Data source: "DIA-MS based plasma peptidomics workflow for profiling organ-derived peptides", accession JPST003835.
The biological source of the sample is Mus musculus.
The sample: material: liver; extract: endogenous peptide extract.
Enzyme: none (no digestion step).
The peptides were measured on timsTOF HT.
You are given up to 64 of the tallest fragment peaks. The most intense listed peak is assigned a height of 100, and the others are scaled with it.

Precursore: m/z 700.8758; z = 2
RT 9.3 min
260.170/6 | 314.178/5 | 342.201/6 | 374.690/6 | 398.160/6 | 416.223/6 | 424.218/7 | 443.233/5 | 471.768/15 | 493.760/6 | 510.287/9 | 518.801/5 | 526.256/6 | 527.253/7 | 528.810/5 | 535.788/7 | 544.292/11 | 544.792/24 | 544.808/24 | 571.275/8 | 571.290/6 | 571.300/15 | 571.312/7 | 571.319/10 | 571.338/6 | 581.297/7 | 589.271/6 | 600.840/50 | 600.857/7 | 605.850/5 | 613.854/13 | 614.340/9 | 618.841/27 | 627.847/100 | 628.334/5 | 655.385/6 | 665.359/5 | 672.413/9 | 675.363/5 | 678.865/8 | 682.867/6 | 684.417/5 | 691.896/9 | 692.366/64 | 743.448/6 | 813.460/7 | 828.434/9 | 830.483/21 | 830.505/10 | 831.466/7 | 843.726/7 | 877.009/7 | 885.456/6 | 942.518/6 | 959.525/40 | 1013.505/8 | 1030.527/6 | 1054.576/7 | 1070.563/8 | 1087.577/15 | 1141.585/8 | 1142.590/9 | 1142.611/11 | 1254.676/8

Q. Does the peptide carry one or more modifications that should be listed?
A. None.

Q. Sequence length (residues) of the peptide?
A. Residues: 12.

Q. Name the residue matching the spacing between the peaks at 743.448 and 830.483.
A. The gap is 87.035, which matches serine (S), residue mass 87.032.

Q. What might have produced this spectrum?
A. {"AELQESARQKLQ": "almost certain, 99%"}

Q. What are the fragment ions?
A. b4-H2O 424.218, b8(2+) 443.233, y9-NH3(2+) 535.788, y9(2+) 544.292, b5 571.275, b10(2+) 571.300, y10(2+) 600.840, b11-H2O(2+) 618.841, b11(2+) 627.847, y5-NH3 655.385, y11(2+) 665.359, y5 672.413, precursor-NH3(2+) 692.366, y6 743.448, y7-NH3 813.460, y7 830.483, b8 885.456, y8-NH3 942.518, y8 959.525, b9 1013.505, y9-NH3 1070.563, y9 1087.577, b10 1141.585, b10 isotope 1142.590, b11 1254.676